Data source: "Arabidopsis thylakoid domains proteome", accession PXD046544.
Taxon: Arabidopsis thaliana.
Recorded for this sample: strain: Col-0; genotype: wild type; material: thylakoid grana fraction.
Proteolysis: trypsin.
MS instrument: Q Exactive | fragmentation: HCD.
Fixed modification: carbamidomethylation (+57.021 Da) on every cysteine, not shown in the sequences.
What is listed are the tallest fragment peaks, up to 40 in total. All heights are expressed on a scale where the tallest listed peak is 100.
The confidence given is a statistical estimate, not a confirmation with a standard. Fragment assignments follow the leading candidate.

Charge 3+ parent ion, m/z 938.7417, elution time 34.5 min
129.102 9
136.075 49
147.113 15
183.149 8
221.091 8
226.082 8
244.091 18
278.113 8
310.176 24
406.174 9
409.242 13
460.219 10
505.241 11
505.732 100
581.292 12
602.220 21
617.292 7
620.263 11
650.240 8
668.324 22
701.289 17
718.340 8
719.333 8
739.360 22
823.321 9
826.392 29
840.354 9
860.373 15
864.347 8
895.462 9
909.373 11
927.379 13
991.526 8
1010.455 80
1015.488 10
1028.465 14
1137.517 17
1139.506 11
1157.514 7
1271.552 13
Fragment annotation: 147.113 = y_1 +K, 310.176 = y_2 +Y, 409.242 = y_3 +V, 581.292 = y_5 +GD, 668.324 = y_6 +S, 739.360 = y_7 +A, 826.392 = y_8 +S, 1028.465 = y_9 +W[Oxidation], 1157.514 = y_10 +E, 1271.552 = y_11 +N, 221.091 = b_2 +YG, 406.174 = b_4 +AN, 505.241 = b_5 +V, 620.263 = b_6 +D, 840.354 = b_8 +GY, 927.379 = b_9 +S, 1137.517 = b_11 +PI, 129.102 = y_1-H2O, 1010.455 = y_9-H2O, 505.732 = y_9-H2O^2, 1139.506 = y_10-H2O, 823.321 = b_8-NH3, 909.373 = b_9-H2O, 226.082 = internal NE-H2O, 244.091 = internal NE, 278.113 = internal YN, 617.292 = internal PIYNE, 136.075 = Y immonium
Peptide call: YGANVDGYSPIYNENEW[Oxidation]SASGDVYK
ID confidence: 90%
Modified residues: oxidation on W17
Theoretical neutral mass: 2813.2093 Da
Precursor error: -2.1 ppm
Bonds covered: 17 of 24
Protein: Photosystem II 10 kDa polypeptide, chloroplastic (PSBR, P27202)
Position in protein: 84-108
Species: Arabidopsis thaliana
Stretches of unproven order: Y1-G2, A3-N4, G7-Y8, P10-I11, Y12-E14, G21-D22